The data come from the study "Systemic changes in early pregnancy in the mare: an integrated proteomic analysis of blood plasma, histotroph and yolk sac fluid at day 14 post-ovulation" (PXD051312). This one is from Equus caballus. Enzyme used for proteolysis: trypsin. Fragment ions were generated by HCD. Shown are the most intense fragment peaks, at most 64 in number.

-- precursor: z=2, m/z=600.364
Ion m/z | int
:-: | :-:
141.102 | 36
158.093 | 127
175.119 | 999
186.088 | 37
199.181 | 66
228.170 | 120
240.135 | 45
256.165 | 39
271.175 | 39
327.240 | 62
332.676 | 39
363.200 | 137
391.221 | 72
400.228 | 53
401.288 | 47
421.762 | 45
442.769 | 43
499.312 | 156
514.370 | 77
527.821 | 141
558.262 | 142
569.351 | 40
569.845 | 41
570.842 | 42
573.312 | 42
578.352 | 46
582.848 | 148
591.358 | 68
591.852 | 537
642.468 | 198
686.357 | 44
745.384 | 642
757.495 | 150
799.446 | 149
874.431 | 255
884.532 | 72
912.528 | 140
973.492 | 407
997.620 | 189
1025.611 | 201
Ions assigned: 175.12 [y1], 401.29 [y3], 514.37 [y4], 642.47 [y5], 757.50 [y6], 186.09 [b3], 558.26 [b6], 686.36 [b7], 799.45 [b8], 400.23 [b8 2+], 912.53 [b9], 1025.61 [b10], 271.18 [y2-NH3], 997.62 [y8-NH3], 499.31 [y8-NH3 2+], 527.82 [y9-NH3 2+], 391.22 [b8-H2O 2+], 158.09 [a3], 884.53 [a9], 591.36 [precursor-H2O 2+], 591.85 [precursor-NH3 2+]
Suggested sequence: GAGTRDKILIR, 0.99
Modified residues: none | Chemical formula: C51H94N18O15 | Monoisotopic mass: 1198.7146 Da | Explained intensity: 61% | Cleavages seen: 7 of 10 | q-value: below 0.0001 | Neutral mass: 1198.713 Da
Likely also present: VKVEPAVDTSR (2+), giving 228.17 [b2], 327.24 [b3], 363.20 [y3], 745.38 [y7], 874.43 [y8], 973.49 [y9]